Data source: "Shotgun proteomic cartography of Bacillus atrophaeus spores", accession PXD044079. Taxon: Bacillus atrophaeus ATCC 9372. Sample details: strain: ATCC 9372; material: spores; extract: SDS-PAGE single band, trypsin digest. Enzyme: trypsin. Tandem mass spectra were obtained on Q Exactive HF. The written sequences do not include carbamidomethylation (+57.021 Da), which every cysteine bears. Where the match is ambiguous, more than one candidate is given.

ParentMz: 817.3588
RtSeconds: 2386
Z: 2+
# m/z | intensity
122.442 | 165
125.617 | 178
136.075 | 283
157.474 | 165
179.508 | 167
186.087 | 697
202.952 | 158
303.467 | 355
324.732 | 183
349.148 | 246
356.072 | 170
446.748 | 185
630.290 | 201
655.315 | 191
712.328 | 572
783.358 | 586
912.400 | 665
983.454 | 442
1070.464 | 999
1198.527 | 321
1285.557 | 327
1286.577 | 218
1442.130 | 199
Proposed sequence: ANYSQSAEAGTEYSR - 99%
PTMs: none
Elemental formula: C67H100N20O28
Calculated mass: 1632.7016 Da
Mass error: +0.9 ppm
Bond coverage: 8 of 14
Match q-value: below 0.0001
Observed mass: 1632.703 Da
Labelled peaks: imm(Y) = 136.075, b2 = 186.087, b3 = 349.148, y6 = 712.328, y7 = 783.358, y8 = 912.400, y9 = 983.454, y10 = 1070.464, y11 = 1198.527, y12 = 1285.557